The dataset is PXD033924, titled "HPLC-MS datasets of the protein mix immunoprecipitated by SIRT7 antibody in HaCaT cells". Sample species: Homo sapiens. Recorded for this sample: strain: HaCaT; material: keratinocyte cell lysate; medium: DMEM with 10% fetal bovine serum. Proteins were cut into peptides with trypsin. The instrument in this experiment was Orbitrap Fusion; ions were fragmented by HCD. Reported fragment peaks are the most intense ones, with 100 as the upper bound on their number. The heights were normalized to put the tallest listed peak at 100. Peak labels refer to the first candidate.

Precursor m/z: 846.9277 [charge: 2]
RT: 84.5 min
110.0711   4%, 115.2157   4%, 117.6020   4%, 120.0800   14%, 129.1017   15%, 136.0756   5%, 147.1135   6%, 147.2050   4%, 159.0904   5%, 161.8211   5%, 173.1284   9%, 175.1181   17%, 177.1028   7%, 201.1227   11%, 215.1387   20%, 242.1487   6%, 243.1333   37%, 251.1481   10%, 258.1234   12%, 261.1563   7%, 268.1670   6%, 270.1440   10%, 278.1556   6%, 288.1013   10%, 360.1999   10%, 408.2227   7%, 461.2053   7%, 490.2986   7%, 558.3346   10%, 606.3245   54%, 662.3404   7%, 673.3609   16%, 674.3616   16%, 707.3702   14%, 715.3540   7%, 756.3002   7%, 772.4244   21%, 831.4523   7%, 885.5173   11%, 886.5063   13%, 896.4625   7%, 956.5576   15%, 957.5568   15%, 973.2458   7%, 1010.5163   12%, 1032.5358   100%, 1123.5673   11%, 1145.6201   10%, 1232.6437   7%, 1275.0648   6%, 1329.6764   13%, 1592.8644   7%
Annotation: 147.1135 (y1+ +K), 261.1563 (y2+ +N), 408.2227 (y3+ +F), 606.3245 (y5+ +PT), 707.3702 (y6+ +T), 1032.5358 (y9+ +PDL), 1145.6201 (y10+ +L), 1232.6437 (y11+ +S), 243.1333 (b2+ +LE), 461.2053 (b4+ +MS), 129.1017 (y1-H2O+), 215.1387 (a2+), 173.1284 (internal SL-CO), 201.1227 (internal SL), 120.0800 (Imm-F)
Best candidate: LEMSSLPDLTPTFNK (near certain)
Elemental formula: C75H121N17O25S; Monoisotopic mass: 1691.8440 Da; Precursor mass error: -1.9 ppm; Share of listed intensity explained: 49%; Bond coverage: 9 of 14; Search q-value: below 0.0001; Measured neutral mass: 1691.841 Da; Residues whose order the peaks leave open: L1-E2, M3-S4, P7-L9, P11-T12